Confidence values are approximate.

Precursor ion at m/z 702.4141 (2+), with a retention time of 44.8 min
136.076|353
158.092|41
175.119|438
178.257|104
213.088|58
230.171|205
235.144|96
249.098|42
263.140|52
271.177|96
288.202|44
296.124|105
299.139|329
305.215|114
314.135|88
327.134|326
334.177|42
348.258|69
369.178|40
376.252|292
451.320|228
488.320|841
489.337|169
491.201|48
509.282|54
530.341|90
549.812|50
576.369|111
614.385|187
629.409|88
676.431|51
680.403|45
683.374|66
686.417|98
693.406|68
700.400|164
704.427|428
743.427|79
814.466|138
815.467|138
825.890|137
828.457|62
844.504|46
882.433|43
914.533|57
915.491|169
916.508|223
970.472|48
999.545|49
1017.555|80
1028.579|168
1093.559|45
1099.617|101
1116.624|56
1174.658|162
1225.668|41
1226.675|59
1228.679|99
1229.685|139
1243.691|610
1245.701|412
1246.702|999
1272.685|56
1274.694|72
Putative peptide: (tmtpro)-ALSQPDTVLR (very high)
Modifications: a TMTpro tag on the N-terminus | Elemental formula: C55[13C]7H107N15[15N]2O19 | Monoisotopic mass: 1402.8105 Da | Intensity explained: 41% | Cleavages seen: 8 of 9 | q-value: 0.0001 | From protein: Ribonuclease inhibitor (Rnh1, Q91VI7) | Protein positions: 359-368 | Protein's organism: Mus musculus | Observed mass: 1402.814 Da
Ion assignments: 175.119 (y1 +R) | 288.202 (y2 +L) | 488.320 (y4 +TV) | 700.400 (y6 +PD) | 828.457 (y7 +Q) | 915.491 (y8 +S) | 1028.579 (y9 +L) | 376.252 (b1 +(tmtpro)-A) | 489.337 (b2 +L) | 576.369 (b3 +S) | 704.427 (b4 +Q) | 916.508 (b6 +PD) | 1017.555 (b7 +T) | 1116.624 (b8 +V) | 158.092 (y1-NH3) | 271.177 (y2-NH3) | 683.374 (y6-NH3) | 686.417 (b4-H2O) | 999.545 (b7-H2O) | 348.258 (a1) | 676.431 (a4) | 693.406 (precursor-H2O++) | 296.124 (int(PDT-H2O)) | 314.135 (int(PDT)) | 305.215 (whole tag)

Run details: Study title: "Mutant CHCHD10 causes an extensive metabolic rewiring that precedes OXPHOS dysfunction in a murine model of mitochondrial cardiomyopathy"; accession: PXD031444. Organism of origin: Mus musculus. The sample: material: heart. The protease used was trypsin. Run on Orbitrap Fusion Lumos, fragmented with HCD.